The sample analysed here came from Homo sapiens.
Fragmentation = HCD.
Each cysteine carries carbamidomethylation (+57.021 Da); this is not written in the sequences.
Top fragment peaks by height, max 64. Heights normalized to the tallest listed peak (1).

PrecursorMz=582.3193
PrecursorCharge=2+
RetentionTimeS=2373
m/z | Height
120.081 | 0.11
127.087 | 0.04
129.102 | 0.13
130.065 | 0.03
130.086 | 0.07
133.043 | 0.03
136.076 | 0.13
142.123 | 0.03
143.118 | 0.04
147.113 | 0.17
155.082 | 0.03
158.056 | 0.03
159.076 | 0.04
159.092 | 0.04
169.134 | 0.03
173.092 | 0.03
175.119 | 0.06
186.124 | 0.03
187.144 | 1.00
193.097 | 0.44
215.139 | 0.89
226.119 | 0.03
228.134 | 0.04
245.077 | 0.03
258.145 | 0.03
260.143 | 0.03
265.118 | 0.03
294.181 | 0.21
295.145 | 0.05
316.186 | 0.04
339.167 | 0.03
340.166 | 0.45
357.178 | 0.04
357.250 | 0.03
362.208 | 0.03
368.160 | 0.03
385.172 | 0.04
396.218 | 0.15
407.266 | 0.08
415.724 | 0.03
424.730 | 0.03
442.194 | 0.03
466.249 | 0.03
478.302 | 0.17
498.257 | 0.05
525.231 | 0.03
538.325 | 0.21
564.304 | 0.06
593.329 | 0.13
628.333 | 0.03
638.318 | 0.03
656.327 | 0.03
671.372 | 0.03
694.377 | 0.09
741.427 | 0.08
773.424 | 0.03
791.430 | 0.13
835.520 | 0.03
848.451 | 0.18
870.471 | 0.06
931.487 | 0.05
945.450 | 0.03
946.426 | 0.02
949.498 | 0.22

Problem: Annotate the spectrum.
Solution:
ion	m/z
imm F	120.081
internal-GP-CO	127.087
y1-H2O	129.102
y1-NH3	130.086
y1	147.113
internal-GP	155.082
internal-TG	159.076
a2	187.144
b2	215.139
y2	294.181
b3	316.186
internal-TGPT	357.178
internal-PTDA	385.172
y7++	396.218
y3	407.266
y8-H2O++	415.724
y8++	424.730
y9-H2O++	466.249
y4	478.302
internal-PTDAI	498.257
y5	593.329
y6	694.377
y7-H2O	773.424
y7	791.430
y8	848.451
y9-H2O	931.487
y9	949.498

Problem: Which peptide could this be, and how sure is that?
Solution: TITGPTDAIFK (99%)

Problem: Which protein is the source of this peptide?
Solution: Poly(rC)-binding protein 3 (PCBP3, P57721), residues 92 to 102.

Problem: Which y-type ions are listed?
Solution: y1, y2, y3, y4, y5, y6, y7, y8 and y9.